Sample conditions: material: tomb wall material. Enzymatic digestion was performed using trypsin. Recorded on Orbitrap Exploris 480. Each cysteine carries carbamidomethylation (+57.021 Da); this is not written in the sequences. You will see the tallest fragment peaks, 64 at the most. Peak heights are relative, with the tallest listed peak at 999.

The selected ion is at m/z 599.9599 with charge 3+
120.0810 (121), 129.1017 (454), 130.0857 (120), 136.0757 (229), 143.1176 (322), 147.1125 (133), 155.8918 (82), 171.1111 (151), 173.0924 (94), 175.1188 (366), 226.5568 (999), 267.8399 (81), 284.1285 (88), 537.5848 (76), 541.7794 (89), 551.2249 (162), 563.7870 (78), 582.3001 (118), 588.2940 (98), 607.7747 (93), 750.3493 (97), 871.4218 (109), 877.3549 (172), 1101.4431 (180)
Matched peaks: 175.1188 y(1); 143.1176 a(2); 1101.4431 y(9); 877.3549 y(7); 551.2249 y(9) 2+; 171.1111 b(2); 588.2940 y(5); 750.3493 y(13) 2+; 607.7747 y(10) 2+
Candidate: AVQTALISHCEQNGNR
Probability correct: 0.90
Chemical formula: C72H120N26O26S
Mass error: -0.5 ppm
Bond coverage: 7 of 15
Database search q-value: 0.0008
Neutral mass: 1796.858 Da
Order not shown by the fragments: A1-V2, T4-L6, S8-H9, C10-E11, Q12-N15